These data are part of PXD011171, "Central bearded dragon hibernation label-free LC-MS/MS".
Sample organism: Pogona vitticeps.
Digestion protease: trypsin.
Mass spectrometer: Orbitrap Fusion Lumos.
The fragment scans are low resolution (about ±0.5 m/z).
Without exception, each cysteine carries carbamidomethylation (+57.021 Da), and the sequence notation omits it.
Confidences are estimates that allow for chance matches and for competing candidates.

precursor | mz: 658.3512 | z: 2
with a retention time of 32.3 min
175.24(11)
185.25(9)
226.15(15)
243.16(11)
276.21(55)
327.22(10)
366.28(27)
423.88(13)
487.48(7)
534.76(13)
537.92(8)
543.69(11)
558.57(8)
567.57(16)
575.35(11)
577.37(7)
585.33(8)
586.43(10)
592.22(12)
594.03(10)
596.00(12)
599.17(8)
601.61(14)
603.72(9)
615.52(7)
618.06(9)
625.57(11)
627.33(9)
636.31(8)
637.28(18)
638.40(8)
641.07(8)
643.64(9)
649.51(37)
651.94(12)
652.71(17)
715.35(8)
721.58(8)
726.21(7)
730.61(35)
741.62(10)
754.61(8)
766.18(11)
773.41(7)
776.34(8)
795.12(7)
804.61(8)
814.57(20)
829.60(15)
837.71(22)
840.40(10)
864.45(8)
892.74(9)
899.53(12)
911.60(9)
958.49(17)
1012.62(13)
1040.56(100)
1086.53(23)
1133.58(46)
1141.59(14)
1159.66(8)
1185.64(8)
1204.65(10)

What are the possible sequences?
1. IVQEDRAVETR, confident, 99%

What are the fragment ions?
  175.24 y1
  185.25 a2
  276.21 y2
  366.28 y6(2+)
  423.88 y7(2+)
  575.35 y5
  585.33 b5
  649.51 precursor-18(2+)
  911.60 b8
  958.49 y8-17
  1040.56 b9
  1086.53 y9-17
  1141.59 b10
  1185.64 y10-17

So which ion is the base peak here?
The peak at m/z 1040.56 is assigned to b9, which represents the first 9 residues (IVQEDRAVE), charge 1+.

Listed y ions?
y1, y2, y5, y6 and y7.

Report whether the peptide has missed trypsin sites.
1, on the C-terminal side of R6.

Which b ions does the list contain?
b5, b8, b9 and b10.